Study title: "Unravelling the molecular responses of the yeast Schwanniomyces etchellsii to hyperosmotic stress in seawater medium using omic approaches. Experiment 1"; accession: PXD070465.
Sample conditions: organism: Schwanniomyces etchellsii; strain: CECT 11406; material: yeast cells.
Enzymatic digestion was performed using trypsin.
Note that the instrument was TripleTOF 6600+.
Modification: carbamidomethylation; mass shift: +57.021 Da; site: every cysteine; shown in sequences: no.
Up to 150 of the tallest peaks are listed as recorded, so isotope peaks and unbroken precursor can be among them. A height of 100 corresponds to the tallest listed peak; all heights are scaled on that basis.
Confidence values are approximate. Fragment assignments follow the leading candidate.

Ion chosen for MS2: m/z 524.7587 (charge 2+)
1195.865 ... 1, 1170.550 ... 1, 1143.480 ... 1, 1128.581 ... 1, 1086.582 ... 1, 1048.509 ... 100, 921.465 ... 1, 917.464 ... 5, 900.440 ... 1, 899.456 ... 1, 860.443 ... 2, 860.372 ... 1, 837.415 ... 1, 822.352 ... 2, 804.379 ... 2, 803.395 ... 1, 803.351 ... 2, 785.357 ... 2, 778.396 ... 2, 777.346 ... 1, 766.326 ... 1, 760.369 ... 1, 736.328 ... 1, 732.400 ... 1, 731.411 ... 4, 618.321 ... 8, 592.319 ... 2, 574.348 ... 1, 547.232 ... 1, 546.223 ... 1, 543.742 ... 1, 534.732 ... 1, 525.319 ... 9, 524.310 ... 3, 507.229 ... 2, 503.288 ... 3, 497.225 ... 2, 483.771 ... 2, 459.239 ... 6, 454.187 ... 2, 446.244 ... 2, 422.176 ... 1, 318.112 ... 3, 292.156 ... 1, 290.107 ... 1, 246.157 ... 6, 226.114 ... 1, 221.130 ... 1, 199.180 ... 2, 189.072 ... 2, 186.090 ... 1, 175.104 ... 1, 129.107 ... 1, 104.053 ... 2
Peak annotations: 246.157 y2; 503.288 y4; 618.321 y5; 731.411 y6; 860.443 y7; 917.464 y8; 459.239 y8^2; 189.072 b2; 318.112 b3; 546.223 b5; 803.351 b7; 899.456 y8-H2O; 900.440 y8-NH3; 785.357 b7-H2O; 1048.509 precursor; 104.053 Imm-M
Suggested sequence: MGELDKEAR (confidence 99%)
Modifications: none
Chemical formula: C42H73N13O16S
Theoretical neutral mass: 1047.5019 Da
Backbone bonds with an ion: 6 of 8
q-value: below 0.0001
Precursor neutral mass: 1047.503 Da
Stretches of unproven order: K6-E7, A8-R9